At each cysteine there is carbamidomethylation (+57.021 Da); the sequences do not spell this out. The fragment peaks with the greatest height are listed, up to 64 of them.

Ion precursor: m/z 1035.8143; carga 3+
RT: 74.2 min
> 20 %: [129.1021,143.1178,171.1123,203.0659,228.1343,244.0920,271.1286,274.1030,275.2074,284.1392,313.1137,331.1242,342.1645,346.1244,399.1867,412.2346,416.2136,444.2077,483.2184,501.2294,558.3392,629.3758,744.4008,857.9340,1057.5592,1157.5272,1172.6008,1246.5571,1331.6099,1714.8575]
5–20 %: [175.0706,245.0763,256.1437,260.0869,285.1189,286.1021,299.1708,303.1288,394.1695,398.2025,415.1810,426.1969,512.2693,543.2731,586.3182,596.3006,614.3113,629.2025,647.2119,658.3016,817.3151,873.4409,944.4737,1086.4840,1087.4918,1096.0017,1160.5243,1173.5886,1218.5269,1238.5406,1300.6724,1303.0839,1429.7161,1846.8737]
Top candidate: SDAGLGLGDETDEMPSTEKDLAEDAPWKK (99%)
Chemical formula: C131H205N33O52S
Calculated mass: 3104.4132 Da
Protein: Filamin-C (FLNC, Q14315)
Protein positions: 8-36
Species: Homo sapiens
Explained peaks: [(129.10, "y1-H2O"), (143.12, "int GL-CO"), (171.11, "int GL"), (175.07, "a2"), (203.07, "b2"), (228.13, "int GLG"), (244.09, "int DAG"), (245.08, "int DE"), (256.14, "int PW-CO"), (274.10, "b3"), (275.21, "y2"), (284.14, "int PW"), (299.17, "int AGLG"), (303.13, "a4"), (313.11, "b4-H2O"), (331.12, "b4"), (346.12, "int DET"), (412.23, "int PWK"), (415.18, "int LGDE"), (416.21, "a5"), (426.20, "b5-H2O"), (444.21, "b5"), (483.22, "b6-H2O"), (501.23, "b6"), (543.27, "int PSTEK"), (558.34, "y4"), (586.32, "a7"), (596.30, "b7-H2O"), (614.31, "b7"), (629.38, "y5"), (658.30, "int PSTEKD"), (744.40, "y6"), (857.93, "y15(2+)"), (873.44, "y7"), (944.47, "y8"), (1057.56, "y9"), (1087.49, "y19-NH3(2+)"), (1096.00, "y19(2+)"), (1160.52, "y20(2+)"), (1172.60, "y10"), (1246.56, "y22(2+)"), (1331.61, "y24(2+)"), (1429.72, "y12"), (1714.86, "y15")]

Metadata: Source species: Homo sapiens. Sample details: clinical group: histologically normal; time: adult; material: gallbladder; extract: basic reversed-phase peptide fractionation; method: basic reversed-phase fractionation, LTQ Orbitrap Elite; fraction: 23. Dissociation method: HCD.